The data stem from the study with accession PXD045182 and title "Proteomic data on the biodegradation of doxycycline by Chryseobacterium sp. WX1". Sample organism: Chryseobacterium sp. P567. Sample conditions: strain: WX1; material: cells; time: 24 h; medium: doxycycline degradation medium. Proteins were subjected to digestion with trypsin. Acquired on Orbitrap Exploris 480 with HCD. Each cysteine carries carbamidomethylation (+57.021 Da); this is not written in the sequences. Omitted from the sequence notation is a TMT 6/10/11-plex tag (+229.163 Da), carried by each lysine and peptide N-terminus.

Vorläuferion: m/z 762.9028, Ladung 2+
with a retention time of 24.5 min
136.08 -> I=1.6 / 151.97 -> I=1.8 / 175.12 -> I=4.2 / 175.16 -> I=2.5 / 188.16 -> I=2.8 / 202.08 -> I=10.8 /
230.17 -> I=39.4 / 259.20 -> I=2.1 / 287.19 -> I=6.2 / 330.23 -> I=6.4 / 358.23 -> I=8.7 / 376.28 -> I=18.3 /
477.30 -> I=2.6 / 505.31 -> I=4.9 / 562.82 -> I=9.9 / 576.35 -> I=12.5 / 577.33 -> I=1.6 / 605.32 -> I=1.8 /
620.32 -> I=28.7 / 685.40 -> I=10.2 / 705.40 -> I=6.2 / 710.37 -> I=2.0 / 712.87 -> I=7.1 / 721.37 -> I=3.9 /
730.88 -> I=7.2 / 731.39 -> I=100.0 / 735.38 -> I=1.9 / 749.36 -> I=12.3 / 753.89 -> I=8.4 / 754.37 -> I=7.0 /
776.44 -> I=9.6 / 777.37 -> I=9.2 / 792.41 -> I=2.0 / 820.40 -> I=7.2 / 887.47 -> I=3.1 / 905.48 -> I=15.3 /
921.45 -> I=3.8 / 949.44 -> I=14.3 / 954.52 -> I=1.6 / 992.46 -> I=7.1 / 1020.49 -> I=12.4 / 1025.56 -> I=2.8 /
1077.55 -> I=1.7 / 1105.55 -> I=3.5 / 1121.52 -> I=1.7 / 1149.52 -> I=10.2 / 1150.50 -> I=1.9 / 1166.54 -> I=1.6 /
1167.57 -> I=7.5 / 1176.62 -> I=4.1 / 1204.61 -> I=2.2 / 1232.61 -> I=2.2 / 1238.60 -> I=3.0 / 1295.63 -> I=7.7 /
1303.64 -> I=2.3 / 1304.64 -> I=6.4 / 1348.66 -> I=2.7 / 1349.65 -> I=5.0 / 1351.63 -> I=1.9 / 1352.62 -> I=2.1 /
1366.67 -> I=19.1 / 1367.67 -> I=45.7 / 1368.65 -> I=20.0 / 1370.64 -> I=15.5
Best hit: GAFDEAEAEK [99%]
Mods: only the fixed ones | Elemental formula: C61[13C]8H107N13[15N]2O23 | Calculated monoisotopic mass: 1523.7873 Da
Peaks accounted for:
136.08 -> I=1.6 ? / 151.97 -> I=1.8 ? / 175.12 -> I=4.2 ? / 175.16 -> I=2.5 ? / 188.16 -> I=2.8 ? / 202.08 -> I=10.8 ? /
230.17 -> I=39.4 intact tag / 259.20 -> I=2.1 a1 / 287.19 -> I=6.2 b1 / 330.23 -> I=6.4 a2 / 358.23 -> I=8.7 b2 / 376.28 -> I=18.3 y1 /
477.30 -> I=2.6 a3 / 505.31 -> I=4.9 y2 / 562.82 -> I=9.9 ? / 576.35 -> I=12.5 y3 / 577.33 -> I=1.6 ? / 605.32 -> I=1.8 ? /
620.32 -> I=28.7 b4 / 685.40 -> I=10.2 ? / 705.40 -> I=6.2 y4 / 710.37 -> I=2.0 ? / 712.87 -> I=7.1 ? / 721.37 -> I=3.9 a5 /
730.88 -> I=7.2 ? / 731.39 -> I=100.0 ? / 735.38 -> I=1.9 ? / 749.36 -> I=12.3 b5 / 753.89 -> I=8.4 prec-H2O++ / 754.37 -> I=7.0 ? /
776.44 -> I=9.6 y5 / 777.37 -> I=9.2 ? / 792.41 -> I=2.0 a6 / 820.40 -> I=7.2 b6 / 887.47 -> I=3.1 y6-H2O / 905.48 -> I=15.3 y6 /
921.45 -> I=3.8 a7 / 949.44 -> I=14.3 b7 / 954.52 -> I=1.6 ? / 992.46 -> I=7.1 ? / 1020.49 -> I=12.4 b8 / 1025.56 -> I=2.8 ? /
1077.55 -> I=1.7 ? / 1105.55 -> I=3.5 ? / 1121.52 -> I=1.7 ? / 1149.52 -> I=10.2 b9 / 1150.50 -> I=1.9 ? / 1166.54 -> I=1.6 ? /
1167.57 -> I=7.5 y8 / 1176.62 -> I=4.1 ? / 1204.61 -> I=2.2 ? / 1232.61 -> I=2.2 ? / 1238.60 -> I=3.0 y9 / 1295.63 -> I=7.7 ? /
1303.64 -> I=2.3 ? / 1304.64 -> I=6.4 ? / 1348.66 -> I=2.7 ? / 1349.65 -> I=5.0 ? / 1351.63 -> I=1.9 ? / 1352.62 -> I=2.1 ? /
1366.67 -> I=19.1 ? / 1367.67 -> I=45.7 ? / 1368.65 -> I=20.0 ? / 1370.64 -> I=15.5 ?